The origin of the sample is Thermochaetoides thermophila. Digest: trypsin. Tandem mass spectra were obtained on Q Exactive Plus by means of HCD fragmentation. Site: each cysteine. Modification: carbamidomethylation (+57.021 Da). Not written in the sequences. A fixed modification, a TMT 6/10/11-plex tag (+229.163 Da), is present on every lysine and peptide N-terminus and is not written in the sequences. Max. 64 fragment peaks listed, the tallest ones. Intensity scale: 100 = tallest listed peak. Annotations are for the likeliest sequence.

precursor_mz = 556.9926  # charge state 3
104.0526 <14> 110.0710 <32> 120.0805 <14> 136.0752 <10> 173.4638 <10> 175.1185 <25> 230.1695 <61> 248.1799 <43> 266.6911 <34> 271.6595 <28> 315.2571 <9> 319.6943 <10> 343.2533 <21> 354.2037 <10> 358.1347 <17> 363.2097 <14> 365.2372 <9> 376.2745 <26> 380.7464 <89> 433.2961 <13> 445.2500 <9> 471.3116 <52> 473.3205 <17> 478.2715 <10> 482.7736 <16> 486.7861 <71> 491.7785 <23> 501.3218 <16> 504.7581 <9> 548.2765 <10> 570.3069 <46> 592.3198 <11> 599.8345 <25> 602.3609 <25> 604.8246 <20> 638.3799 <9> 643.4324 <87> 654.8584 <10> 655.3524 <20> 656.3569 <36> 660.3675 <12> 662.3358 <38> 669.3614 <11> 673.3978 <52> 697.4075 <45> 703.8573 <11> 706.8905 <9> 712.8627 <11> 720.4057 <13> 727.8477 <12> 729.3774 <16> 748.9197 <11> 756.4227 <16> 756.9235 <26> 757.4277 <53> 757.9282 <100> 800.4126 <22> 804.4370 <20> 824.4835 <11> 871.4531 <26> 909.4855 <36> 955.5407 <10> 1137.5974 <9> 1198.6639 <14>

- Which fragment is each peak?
  - y1 +K, 376.2745
- y2++ +R, 266.6911
- y4++ +LD, 380.7464
- y6++ +PD, 486.7861
- y8 +PE, 1198.6639
- y8++, 599.8345
- b1 +L, 343.2533
- b2 +Q, 471.3116
- b4 +PE, 697.4075
- b6 +PD, 909.4855
- b8 +LD, 1137.5974
- y6-NH3, 955.5407
- y6-NH3++, 478.2715
- y9-H2O++, 654.8584
- y9-NH3++, 655.3524
- a1, 315.2571
- whole tag, 230.1695

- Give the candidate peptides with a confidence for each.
  LQPEPDLDRK (prob. 99%)

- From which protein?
  Uncharacterized protein (CTHT_0019920, G0S371, Chaetomium thermophilum), residues 198 to 207.

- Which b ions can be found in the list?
  b1, b2, b4, b6 and b8.

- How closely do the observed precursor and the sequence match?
  Theoretical m/z 556.9943; mass error -3.1 ppm.

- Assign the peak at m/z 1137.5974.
  Peak m/z 1137.5974 -> b8: the first 8 residues (LQPEPDLD), charge 1+.